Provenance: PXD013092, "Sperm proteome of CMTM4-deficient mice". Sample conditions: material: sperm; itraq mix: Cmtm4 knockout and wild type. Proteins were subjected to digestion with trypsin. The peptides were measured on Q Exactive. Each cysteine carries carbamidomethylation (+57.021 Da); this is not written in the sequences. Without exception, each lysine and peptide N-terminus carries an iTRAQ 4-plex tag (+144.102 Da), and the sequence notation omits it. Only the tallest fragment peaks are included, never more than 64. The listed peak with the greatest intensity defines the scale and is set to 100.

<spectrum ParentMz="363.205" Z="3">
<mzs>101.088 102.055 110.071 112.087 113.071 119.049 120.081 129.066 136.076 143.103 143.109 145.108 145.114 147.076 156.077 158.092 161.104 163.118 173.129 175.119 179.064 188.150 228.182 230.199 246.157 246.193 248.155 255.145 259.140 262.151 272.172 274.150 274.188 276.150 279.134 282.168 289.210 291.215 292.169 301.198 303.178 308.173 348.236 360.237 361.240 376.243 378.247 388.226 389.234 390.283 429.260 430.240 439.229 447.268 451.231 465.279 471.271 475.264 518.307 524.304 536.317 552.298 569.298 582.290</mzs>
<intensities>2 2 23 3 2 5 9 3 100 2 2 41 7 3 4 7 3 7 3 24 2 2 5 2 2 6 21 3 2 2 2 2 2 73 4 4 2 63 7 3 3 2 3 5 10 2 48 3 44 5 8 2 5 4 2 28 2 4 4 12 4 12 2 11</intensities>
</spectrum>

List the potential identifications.
MIYASSK - firm, 99%

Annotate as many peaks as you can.
136.08 is Imm-Y; 145.11 is tag ion; 248.16 is a1; 274.19 is y1-NH3; 276.15 is b1; 291.22 is y1; 360.24 is y2-H2O; 361.24 is a2; 378.25 is y2; 389.23 is b2; 447.27 is y3-H2O; 465.28 is y3; 518.31 is y4-H2O; 524.30 is a3; 536.32 is y4; 552.30 is b3

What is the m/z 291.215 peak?
You are looking at y1 at m/z 291.215, which corresponds to the last residue (K), charge 1+.